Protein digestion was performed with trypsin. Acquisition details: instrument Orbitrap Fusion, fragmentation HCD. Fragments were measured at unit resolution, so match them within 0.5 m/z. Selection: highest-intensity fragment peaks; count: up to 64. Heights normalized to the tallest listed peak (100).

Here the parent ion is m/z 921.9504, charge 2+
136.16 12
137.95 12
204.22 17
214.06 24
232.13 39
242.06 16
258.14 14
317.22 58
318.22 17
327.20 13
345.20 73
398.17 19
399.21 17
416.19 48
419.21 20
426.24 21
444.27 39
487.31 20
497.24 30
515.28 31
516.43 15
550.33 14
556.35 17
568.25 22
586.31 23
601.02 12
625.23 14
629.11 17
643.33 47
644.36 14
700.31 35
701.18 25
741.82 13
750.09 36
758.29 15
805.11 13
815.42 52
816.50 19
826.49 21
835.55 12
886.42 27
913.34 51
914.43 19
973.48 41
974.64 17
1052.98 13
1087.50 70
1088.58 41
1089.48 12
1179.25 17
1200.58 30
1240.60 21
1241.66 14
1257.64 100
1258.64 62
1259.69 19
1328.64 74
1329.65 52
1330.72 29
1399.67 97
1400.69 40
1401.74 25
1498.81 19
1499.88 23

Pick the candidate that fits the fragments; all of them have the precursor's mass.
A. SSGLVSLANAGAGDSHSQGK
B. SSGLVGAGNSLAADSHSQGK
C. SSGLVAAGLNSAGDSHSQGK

C, sequence SSGLVAAGLNSAGDSHSQGK.

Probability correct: 99%
Identified fragments: y2 or a3 at 204.22, b3-H2O at 214.06, b3 at 232.13, a4 at 317.22, b4-H2O at 327.20, b4 at 345.20, y4 at 419.21, b5-H2O at 426.24, b5 at 444.27, a6 or y10++ at 487.31, b6-H2O at 497.24, b6 at 515.28, y5 at 556.35, b7-H2O at 568.25, b7 at 586.31, y12++ at 601.02, y6-H2O or b8-H2O at 625.23, y6 or b8 at 643.33, y15++ at 700.31, y16++ at 750.09, y7 at 758.29, y8 at 815.42, y8 13C at 816.50, y9 at 886.42, precursor-H2O++ at 913.34, y10 at 973.48, y10 13C at 974.64, y11 at 1087.50, y11 13C at 1088.58, y12 at 1200.58, y13-NH3 at 1240.60, y13-NH3 13C at 1241.66, y13 at 1257.64, y13 13C at 1258.64, y14 at 1328.64, y14 13C at 1329.65, y15 at 1399.67, y15 13C at 1400.69, y16 at 1498.81